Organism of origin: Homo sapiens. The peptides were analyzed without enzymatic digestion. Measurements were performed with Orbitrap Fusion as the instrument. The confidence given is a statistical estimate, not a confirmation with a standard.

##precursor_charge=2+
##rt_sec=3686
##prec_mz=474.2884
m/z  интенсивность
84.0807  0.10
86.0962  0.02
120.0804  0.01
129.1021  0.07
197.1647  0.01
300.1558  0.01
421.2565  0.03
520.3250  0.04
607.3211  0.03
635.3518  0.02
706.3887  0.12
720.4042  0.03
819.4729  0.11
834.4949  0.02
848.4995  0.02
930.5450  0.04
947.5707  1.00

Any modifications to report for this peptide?
None to report.

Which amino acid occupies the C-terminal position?
That is valine (V).

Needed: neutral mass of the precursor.
Using (m/z − 1.00728) × 2, the mass is 946.562 Da.

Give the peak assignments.
| m/z | ion |
|---|---|
| 421.2565 | y3 |
| 520.3250 | y4 |
| 635.3518 | y5 |
| 706.3887 | y6 |
| 819.4729 | y7 |
| 947.5707 | p |
| 300.1558 | internal LAD |
| 84.0807 | imm(K-17) |
| 86.0962 | imm(L/I) |
| 120.0804 | imm(F) |

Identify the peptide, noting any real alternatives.
KLADVFRV
ID confidence: secure

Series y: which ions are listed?
y3, y4, y5, y6 and y7.

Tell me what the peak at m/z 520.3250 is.
The ion y4 accounts for m/z 520.3250: the last 4 residues (VFRV), charge 1+.

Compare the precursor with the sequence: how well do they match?
m/z (calc) = 474.2873; error = +2.4 ppm.

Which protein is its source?
Integrator complex subunit 7 (INTS7, Q9NVH2), residues 67 to 74.